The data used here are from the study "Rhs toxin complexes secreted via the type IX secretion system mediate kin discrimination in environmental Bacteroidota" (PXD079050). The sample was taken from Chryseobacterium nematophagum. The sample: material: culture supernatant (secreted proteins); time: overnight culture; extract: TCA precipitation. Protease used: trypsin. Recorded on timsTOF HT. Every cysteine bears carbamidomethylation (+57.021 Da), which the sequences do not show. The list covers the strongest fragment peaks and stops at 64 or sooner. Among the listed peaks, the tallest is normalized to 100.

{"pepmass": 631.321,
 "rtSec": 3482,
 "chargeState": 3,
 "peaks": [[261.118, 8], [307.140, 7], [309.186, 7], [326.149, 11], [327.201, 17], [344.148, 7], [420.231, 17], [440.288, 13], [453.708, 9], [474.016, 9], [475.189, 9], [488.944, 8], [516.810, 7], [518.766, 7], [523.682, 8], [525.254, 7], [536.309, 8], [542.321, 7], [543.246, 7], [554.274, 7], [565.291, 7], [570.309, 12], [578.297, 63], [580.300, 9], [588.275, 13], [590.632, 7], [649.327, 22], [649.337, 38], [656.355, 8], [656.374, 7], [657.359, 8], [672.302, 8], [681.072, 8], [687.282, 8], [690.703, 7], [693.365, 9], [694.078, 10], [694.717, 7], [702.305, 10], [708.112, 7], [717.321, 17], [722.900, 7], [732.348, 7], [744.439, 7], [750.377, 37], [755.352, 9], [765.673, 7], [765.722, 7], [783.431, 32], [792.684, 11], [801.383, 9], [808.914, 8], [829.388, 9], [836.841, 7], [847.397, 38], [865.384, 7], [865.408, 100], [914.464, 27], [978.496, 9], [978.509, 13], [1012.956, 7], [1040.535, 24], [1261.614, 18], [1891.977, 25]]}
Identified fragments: y2 (307.140), b3 (327.201), int IDD (344.148), y3 (420.231), b4 (440.288), int IDDM (475.189), y5 (578.297), y6 (649.337), y7 (750.377), b7 (783.431), y8-H2O (847.397), y8 (865.408), b8 (914.464), y9 (978.496)
Ranking: {"NVILIDDMIDTAGTLCK": 0.99}
Chemical formula: C80H138N20O28S2 | Monoisotopic mass: 1890.9431 Da | Cleavages seen: 10 of 16 | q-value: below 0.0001 | Protein: ribose-phosphate diphosphokinase (D1631_02560, A0A3M7TBM9) | Species: Chryseobacterium nematophagum | Observed mass: 1890.941 Da | Residues the ladder does not order: N1-I3, I5-D7, G13-T14, C16-K17